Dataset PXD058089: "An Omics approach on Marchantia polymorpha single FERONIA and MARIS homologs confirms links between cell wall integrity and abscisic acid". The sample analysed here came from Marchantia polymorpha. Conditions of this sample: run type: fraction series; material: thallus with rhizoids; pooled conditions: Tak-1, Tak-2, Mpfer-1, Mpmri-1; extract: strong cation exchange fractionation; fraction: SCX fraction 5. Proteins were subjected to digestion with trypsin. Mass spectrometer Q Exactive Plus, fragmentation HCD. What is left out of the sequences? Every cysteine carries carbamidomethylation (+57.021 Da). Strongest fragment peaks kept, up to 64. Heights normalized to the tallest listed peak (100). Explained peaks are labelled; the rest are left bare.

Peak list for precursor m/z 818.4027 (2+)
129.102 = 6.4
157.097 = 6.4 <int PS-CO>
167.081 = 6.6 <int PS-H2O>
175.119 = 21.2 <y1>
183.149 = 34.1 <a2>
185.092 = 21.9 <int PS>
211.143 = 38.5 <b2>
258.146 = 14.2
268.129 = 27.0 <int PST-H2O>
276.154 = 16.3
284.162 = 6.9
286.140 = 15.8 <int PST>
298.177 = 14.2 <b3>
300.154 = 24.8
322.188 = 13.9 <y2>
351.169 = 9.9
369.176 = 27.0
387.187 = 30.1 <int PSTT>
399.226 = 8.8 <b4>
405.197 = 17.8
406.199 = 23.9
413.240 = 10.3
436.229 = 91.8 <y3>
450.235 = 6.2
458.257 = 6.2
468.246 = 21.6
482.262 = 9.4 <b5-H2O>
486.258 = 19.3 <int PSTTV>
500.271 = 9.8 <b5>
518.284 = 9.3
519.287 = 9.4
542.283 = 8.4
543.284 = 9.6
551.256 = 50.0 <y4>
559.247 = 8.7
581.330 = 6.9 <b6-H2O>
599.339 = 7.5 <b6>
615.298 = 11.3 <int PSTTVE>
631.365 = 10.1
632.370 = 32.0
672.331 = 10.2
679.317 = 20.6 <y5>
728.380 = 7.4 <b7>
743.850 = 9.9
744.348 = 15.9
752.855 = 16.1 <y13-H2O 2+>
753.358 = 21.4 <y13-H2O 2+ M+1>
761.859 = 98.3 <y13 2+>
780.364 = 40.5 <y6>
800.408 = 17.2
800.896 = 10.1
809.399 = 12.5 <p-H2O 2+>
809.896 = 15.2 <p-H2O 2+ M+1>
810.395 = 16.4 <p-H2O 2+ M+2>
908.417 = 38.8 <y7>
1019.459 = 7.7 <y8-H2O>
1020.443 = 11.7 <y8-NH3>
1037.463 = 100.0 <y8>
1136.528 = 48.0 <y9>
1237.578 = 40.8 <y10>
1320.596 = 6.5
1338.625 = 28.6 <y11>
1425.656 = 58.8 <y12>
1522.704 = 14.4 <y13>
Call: IPSTTVEQTQN[+0.9840]NFR (prob. 95%)
PTMs: deamidation on N11
Chemical formula: C69H110N20O26
Precursor mass error: +0.5 ppm
Bond coverage: 13 of 13
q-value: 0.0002
Protein match: glutamate synthase (ferredoxin) (AXG93_3217s1470, A0A176VWF3)
Residues: 822-835
Taxon: Marchantia polymorpha